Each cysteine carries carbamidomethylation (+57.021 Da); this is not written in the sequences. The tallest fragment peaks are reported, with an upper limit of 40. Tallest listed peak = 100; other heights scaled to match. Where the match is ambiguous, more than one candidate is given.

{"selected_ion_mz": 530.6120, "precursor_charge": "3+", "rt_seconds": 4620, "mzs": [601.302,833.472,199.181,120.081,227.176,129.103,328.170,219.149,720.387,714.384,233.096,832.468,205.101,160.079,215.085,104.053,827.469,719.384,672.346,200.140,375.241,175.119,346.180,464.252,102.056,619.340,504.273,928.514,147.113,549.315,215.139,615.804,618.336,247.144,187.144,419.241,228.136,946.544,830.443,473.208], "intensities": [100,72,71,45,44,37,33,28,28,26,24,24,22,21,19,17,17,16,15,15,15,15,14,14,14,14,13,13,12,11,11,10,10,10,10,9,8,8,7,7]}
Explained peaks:
imm E 102.06
imm F 120.08
y1-H2O 129.10
y1 147.11
a2 219.15
b2 247.14
b11(2+) 601.30
y11(2+) 615.80
y12(2+) 672.35
Sequence: FVLSSGKFYGDLEK
Confidence in the match: fairly high
Modified residues: none | Calculated mass: 1588.8137 Da | Share of listed intensity explained: 30% | Species: Mus musculus | Measured neutral mass: 1588.814 Da
Probably mixed in: MTILPPMEK/2 at m/z 530.28, with b2 233.10, b3 346.18, y6 714.38, y7 827.47, y8 928.51

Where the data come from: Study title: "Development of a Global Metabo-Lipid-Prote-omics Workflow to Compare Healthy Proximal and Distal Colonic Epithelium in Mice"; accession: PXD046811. Sample from Mus musculus. Recorded for this sample: genotype: wild type; health: healthy. The sample was digested using trypsin. Instrument: Q Exactive HF-X, HCD.